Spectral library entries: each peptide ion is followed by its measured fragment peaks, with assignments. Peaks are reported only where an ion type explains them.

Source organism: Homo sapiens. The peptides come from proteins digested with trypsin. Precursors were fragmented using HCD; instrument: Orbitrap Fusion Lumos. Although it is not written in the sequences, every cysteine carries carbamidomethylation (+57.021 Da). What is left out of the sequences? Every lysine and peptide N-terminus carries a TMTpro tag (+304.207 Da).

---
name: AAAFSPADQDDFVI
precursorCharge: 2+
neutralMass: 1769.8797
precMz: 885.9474
mzs: [1393.653, 1163.601, 1035.542, 920.515, 892.520, 752.426, 734.415, 724.431, 665.394, 642.236, 637.400, 527.209, 518.326, 474.146, 447.289, 412.182, 376.252, 371.156, 359.120, 348.256, 305.214, 284.124, 263.102, 244.093, 235.107, 231.170, 169.097, 120.081]
intensities: [13, 3, 22, 26, 3, 100, 23, 7, 54, 31, 6, 14, 29, 10, 16, 12, 12, 4, 10, 2, 3, 19, 3, 10, 3, 4, 3, 24]
annotation: ["b(11)", "b(9)", "b(8)", "b(7)", "a(7)", "b(5)", "b(5)-H2O", "a(5)", "b(4)", "int. PADQDD", "a(4)", "int. PADQD", "b(3)", "int. DQDD", "b(2)", "int. PADQ", "b(1)", "int. SPAD", "int. DQD", "a(1)", "tag ion", "int. PAD", "int. DF", "int. DQ", "int. FS", "y(2)", "int. PA", "immonium F"]
How sure: very strong

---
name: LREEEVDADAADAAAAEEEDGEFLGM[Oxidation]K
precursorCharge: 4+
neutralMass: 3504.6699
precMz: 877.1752
mzs: [1361.683, 1175.623, 1016.995, 1016.491, 951.972, 916.954, 916.453, 915.529, 881.436, 880.934, 845.917, 845.416, 810.399, 809.898, 768.461, 752.886, 752.384, 717.367, 716.866, 704.463, 681.849, 681.347, 655.377, 598.355, 591.379, 588.315, 534.357, 451.320, 328.192, 305.214, 302.098, 296.193, 258.108, 120.081]
intensities: [5, 8, 14, 7, 9, 42, 28, 13, 68, 42, 77, 43, 100, 63, 19, 21, 15, 29, 25, 15, 36, 35, 75, 14, 52, 14, 11, 45, 5, 6, 10, 5, 6, 22]
annotation: ["b(9)", "b(7)", "b(17)²⁺ 13C", "b(17)²⁺", "b(16)²⁺", "b(15)²⁺ 13C", "b(15)²⁺", "y(5)", "b(14)²⁺ 13C", "b(14)²⁺", "b(13)²⁺ 13C", "b(13)²⁺", "b(12)²⁺ 13C", "b(12)²⁺", "y(4)", "b(11)²⁺ 13C", "b(11)²⁺", "b(10)²⁺ 13C", "b(10)²⁺", "y(4)-CH4SO", "b(9)²⁺ 13C", "b(9)²⁺", "y(3)", "y(2)", "y(3)-CH4SO", "b(7)²⁺", "y(2)-CH4SO", "y(1)", "y(3)²⁺", "tag ion", "int. DAD", "y(3)-CH4SO²⁺", "int. ADA", "immonium F"]
How sure: very strong

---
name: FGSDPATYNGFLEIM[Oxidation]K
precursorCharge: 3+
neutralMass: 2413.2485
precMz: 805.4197
mzs: [1315.630, 1314.628, 1257.609, 1143.563, 980.500, 962.490, 953.565, 889.567, 879.452, 851.460, 840.482, 822.470, 776.484, 711.439, 711.363, 647.441, 604.273, 598.356, 596.337, 534.357, 452.283, 451.320, 436.182, 356.223, 335.135, 319.140, 305.214, 299.681, 278.113, 265.118, 243.134, 237.123, 136.076, 120.081]
intensities: [7, 6, 5, 5, 24, 27, 12, 9, 34, 5, 19, 6, 17, 24, 100, 19, 6, 42, 6, 32, 9, 55, 5, 5, 7, 6, 11, 6, 5, 5, 11, 7, 43, 23]
annotation: ["b(10) 13C", "b(10)", "b(9)", "b(8)", "b(7)", "b(7)-H2O", "y(5)", "y(5)-CH4SO", "b(6)", "a(6)", "y(4)", "y(4)-H2O", "y(4)-CH4SO", "y(3)", "b(4)", "y(3)-CH4SO", "int. PATYNG", "y(2)", "b(3)", "y(2)-CH4SO", "b(1)", "y(1)", "int. TYNG", "y(3)²⁺", "int. YNG", "int. NGF", "tag ion", "y(2)²⁺", "int. YN", "int. TY", "int. LE", "int. TY-CO", "immonium Y", "immonium F"]
How sure: strong

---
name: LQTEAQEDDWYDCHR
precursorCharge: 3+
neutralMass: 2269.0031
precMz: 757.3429
mzs: [1494.568, 1423.531, 1406.506, 1405.522, 1334.637, 1317.612, 1295.473, 1277.462, 1219.612, 1166.430, 1149.405, 1051.404, 975.542, 936.377, 919.353, 847.484, 819.490, 776.447, 750.298, 748.452, 703.761, 647.405, 629.395, 587.235, 570.209, 546.357, 472.208, 460.180, 455.182, 418.299, 390.304, 375.653, 312.178, 305.214, 258.109, 231.097, 213.087, 200.103, 175.119, 159.092, 136.076]
intensities: [17, 20, 23, 6, 25, 7, 61, 20, 9, 64, 6, 51, 22, 75, 6, 63, 8, 100, 86, 13, 8, 57, 29, 61, 7, 83, 68, 18, 8, 62, 12, 6, 16, 12, 6, 11, 9, 14, 32, 54, 9]
annotation: ["y(11)", "y(10)", "y(10)-NH3", "y(10)-H2O", "b(9)", "b(9)-NH3", "y(9)", "y(9)-H2O", "b(8)", "y(8)", "y(8)-NH3", "y(7)", "b(6)", "y(6)", "y(6)-NH3", "b(5)", "a(5)", "b(4)", "y(5)", "a(4)", "y(10)-NH3²⁺", "b(3)", "b(3)-H2O", "y(4)", "y(4)-NH3", "b(2)", "y(3)", "y(6)-NH3²⁺", "y(3)-NH3", "b(1)", "a(1)", "y(5)²⁺", "y(2)", "tag ion", "int. QE", "int. TE", "int. TE-H2O", "int. AQ", "y(1)", "immonium W", "immonium Y"]
How sure: very strong

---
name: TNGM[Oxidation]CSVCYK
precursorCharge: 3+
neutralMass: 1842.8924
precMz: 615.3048
mzs: [1070.493, 971.424, 960.512, 953.413, 907.425, 884.393, 873.482, 774.414, 724.362, 707.336, 660.364, 577.326, 520.305, 451.320, 406.262, 387.711, 305.214, 136.076]
intensities: [14, 17, 8, 17, 7, 9, 19, 100, 52, 10, 13, 95, 14, 97, 9, 10, 11, 21]
annotation: ["b(7)", "b(6)", "y(5)", "b(6)-H2O", "b(6)-CH4SO", "b(5)", "y(4)", "y(3)", "b(4)", "b(4)-NH3", "b(4)-CH4SO", "b(3)", "b(2)", "y(1)", "b(1)", "y(3)²⁺", "tag ion", "immonium Y"]
How sure: very strong